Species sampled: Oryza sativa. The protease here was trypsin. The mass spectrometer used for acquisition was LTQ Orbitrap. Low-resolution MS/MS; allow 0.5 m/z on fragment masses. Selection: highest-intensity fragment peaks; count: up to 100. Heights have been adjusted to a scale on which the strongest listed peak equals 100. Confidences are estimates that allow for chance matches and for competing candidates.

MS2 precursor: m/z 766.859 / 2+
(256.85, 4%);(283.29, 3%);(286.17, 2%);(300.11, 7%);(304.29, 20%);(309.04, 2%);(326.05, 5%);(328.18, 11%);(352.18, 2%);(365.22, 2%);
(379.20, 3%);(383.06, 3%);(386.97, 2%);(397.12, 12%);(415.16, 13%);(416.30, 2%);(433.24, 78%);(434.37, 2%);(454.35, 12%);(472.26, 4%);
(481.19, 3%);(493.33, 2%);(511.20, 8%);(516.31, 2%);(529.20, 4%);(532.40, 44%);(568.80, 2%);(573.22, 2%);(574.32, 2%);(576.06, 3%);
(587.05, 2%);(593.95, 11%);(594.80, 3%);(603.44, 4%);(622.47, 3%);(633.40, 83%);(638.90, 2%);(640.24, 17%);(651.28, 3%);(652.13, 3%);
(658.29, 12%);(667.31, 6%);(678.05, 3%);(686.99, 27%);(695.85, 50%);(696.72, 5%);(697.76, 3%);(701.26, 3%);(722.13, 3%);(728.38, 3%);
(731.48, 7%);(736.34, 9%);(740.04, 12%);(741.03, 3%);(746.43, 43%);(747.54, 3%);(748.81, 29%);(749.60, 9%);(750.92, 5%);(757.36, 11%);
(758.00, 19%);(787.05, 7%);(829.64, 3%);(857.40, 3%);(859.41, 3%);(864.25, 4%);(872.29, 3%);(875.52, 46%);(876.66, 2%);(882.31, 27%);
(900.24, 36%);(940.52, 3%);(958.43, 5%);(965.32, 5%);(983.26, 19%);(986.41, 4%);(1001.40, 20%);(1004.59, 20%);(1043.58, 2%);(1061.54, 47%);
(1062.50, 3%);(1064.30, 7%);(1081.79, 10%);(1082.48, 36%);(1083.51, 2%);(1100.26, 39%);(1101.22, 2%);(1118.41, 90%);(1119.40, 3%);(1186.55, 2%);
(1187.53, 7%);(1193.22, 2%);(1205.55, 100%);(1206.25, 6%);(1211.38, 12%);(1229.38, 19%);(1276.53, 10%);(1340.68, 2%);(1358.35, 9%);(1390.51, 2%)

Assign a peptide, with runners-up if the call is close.
AAGGASGGEELTVEER, probability 0.99

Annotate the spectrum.
1205.55: y11; 1118.41: y10; 633.40: y5; 433.24: y3; 695.85: y14^2; 1061.54: y9; 875.52: y7; 532.40: y4; 746.43: y6; 900.24: b11; 1082.48: b13-H2O; 686.99: y14-H2O^2; 882.31: b11-H2O; 1004.59: y8; 304.29: y2; 1001.40: b12; 1229.38: b14; 758.00: p-H2O^2; 640.24: b9-H2O; 415.16: b6; 454.35: b7-H2O; 397.12: b6-H2O; 1211.38: b14-H2O; 658.29: b9; 328.18: b5; 1276.53: y12; 511.20: b8-H2O; 1187.53: y11-H2O; 300.11: a5; 529.20: b8; 472.26: b7; 986.41: y8-H2O; 747.54: y6 iso1; 857.40: y7-H2O; 1062.50: y9 iso1; 728.38: y6-H2O; 1119.40: y10 iso1; 434.37: y3 iso1; 876.66: y7 iso1; 286.17: y2-H2O; 1043.58: y9-H2O; 1083.51: b13-H2O iso1; 1340.68: b15-H2O

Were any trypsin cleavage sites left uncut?
Count: 0.

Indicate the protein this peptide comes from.
14-3-3-like protein GF14-D (GF14D, Q2R2W2), residues 37 to 52.